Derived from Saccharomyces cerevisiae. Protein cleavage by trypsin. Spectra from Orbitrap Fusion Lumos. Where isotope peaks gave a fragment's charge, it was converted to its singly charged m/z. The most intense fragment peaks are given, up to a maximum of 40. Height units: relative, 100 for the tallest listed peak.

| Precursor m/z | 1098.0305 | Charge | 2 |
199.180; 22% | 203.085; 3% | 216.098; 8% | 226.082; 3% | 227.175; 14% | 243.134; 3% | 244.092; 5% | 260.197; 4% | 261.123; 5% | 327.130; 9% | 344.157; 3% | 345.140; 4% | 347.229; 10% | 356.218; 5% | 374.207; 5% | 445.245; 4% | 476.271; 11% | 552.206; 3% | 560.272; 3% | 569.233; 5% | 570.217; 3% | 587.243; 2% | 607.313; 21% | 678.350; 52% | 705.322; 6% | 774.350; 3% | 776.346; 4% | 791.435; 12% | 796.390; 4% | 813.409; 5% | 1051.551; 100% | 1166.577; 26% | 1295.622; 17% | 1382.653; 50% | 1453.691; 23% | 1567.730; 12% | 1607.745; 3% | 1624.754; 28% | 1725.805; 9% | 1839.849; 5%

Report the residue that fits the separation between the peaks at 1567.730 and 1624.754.
The step is 57.024; glycine (G) has residue mass 57.021 and matches it.

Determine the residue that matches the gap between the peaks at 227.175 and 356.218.
Gap: 129.043 | Match: glutamate (E) | Residue mass: 129.043

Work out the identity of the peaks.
{"y2": 260.197, "y3": 347.229, "y4": 476.271, "y5": 607.313, "y6": 678.350, "y7": 791.435, "y9": 1051.551, "y10": 1166.577, "y11": 1295.622, "y12": 1382.653, "y13": 1453.691, "y14": 1567.730, "y15": 1624.754, "y16": 1725.805, "y17": 1839.849, "b2": 227.175, "b3": 356.218, "b8": 813.409, "b8-NH3": 796.390, "a2": 199.180, "internal AM": 203.085, "internal NT": 216.098, "internal EN-H2O": 226.082, "internal IE": 243.134, "internal EN": 244.092, "internal PY": 261.123, "internal ENT-H2O": 327.130, "internal TGNA": 344.157, "internal ENT": 345.140, "internal PYI": 374.207, "internal PYIA": 445.245}

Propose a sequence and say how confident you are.
LIENTGNASEDPYIAMESLK (prob. 99%)